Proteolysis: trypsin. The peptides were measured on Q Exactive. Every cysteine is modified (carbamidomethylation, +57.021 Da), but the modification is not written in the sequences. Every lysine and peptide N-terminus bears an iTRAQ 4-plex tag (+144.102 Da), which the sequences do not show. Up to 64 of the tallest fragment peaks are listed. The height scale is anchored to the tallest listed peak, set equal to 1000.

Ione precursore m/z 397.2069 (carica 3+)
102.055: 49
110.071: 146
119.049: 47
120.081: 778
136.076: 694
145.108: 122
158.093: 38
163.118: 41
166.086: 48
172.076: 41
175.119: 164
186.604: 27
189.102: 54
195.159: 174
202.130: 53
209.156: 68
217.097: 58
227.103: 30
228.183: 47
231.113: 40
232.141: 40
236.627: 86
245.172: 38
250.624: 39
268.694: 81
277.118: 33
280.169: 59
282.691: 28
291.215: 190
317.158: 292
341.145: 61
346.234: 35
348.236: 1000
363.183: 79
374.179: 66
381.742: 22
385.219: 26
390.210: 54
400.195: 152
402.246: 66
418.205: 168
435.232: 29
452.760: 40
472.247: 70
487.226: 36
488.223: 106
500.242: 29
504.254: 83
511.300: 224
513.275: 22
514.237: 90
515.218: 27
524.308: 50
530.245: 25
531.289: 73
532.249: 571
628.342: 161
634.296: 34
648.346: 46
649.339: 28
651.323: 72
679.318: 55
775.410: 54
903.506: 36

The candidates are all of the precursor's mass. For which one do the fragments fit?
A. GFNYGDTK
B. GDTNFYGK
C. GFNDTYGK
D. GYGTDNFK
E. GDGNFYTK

B, sequence GDTNFYGK.

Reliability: 99%
What each peak is: 120.081 (immonium F); 136.076 (immonium Y); 145.108 (tag ion); 202.130 (b1); 291.215 (y1); 317.158 (b2); 348.236 (y2); 390.210 (a3); 400.195 (b3-H2O); 418.205 (b3); 504.254 (a4); 511.300 (y3); 514.237 (b4-H2O); 515.218 (b4-NH3); 532.249 (b4); 651.323 (a5); 679.318 (b5)